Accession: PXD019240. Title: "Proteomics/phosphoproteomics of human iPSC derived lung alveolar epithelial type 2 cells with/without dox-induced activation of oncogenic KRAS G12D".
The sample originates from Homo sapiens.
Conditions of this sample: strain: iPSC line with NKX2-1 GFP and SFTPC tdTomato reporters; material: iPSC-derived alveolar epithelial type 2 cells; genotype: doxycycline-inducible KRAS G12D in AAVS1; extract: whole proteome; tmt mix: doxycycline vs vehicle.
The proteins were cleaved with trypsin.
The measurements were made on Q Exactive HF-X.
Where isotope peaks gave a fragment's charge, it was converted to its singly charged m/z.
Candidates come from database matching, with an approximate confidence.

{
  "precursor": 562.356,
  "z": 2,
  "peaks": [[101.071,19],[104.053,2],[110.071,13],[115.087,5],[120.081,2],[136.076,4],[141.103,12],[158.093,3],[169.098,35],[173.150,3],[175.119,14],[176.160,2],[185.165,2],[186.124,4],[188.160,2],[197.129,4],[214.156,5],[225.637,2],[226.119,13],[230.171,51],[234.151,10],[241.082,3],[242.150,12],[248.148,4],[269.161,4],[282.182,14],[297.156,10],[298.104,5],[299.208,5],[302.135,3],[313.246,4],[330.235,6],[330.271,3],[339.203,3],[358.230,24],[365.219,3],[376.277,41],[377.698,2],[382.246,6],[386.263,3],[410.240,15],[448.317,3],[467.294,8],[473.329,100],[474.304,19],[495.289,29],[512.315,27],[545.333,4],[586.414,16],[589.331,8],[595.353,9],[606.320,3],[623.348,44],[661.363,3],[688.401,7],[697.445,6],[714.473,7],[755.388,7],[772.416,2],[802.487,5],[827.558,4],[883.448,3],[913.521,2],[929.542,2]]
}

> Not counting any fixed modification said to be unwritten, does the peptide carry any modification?
Yes, it has a TMT 6/10/11-plex tag on K9.

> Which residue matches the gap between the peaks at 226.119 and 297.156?
The gap comes to 71.037. The residue that fits is alanine (A), residue mass 71.037.

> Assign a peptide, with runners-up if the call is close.
GAPALQLPK[TMT6plex] (99%)

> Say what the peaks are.
101.071 -> a2 | 226.119 -> b3 | 230.171 -> intact tag | 269.161 -> a4 | 282.182 -> int. PAL | 297.156 -> b4 | 339.203 -> int. QLP | 376.277 -> y1 | 382.246 -> a5 | 410.240 -> b5 | 473.329 -> y2 | 586.414 -> y3 | 697.445 -> y4-NH3 | 714.473 -> y4 | 827.558 -> y5

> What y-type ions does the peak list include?
y1, y2, y3, y4 and y5.